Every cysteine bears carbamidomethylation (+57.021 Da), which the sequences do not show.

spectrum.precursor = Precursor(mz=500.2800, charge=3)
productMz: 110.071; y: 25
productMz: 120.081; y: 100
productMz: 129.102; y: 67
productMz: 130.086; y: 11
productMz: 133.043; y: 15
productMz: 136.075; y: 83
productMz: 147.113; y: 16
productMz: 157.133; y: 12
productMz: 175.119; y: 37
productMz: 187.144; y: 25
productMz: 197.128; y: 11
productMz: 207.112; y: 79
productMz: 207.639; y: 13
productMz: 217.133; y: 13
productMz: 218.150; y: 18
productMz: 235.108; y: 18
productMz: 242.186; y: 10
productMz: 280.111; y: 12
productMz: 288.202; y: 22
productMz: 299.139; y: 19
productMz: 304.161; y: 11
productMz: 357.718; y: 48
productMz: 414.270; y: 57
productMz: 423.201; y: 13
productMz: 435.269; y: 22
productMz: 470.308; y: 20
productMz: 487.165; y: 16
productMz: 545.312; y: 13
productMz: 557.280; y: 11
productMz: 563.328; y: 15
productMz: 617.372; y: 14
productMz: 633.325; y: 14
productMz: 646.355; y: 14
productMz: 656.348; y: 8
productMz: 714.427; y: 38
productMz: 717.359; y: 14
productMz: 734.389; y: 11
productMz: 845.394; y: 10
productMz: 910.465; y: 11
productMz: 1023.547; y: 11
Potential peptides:
  SFLKLYTTMPVAK (confidence 0.99)
Molecular formula: C71H115N15O18S
Theoretical neutral mass: 1497.8265 Da
Explained intensity: 55%
Residues the ladder does not order: S1-F2, L3-K4, Y6-T7, P10-V11
Annotated peaks: 147.113: y1 | 218.150: y2 | 414.270: y4 | 207.639: y4^2 | 545.312: y5 | 646.355: y6 | 910.465: y8 | 1023.547: y9 | 235.108: b2 | 129.102: y1-H2O | 130.086: y1-NH3 | 207.112: a2 | 197.128: PV internal | 242.186: LK internal | 120.081: F immonium | 136.075: Y immonium

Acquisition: The analysed material came from Homo sapiens. Sample conditions: clinical group: acute myeloid leukemia; method: Q Exactive LC-MS/MS. The protease here was trypsin. The method of fragmentation was HCD.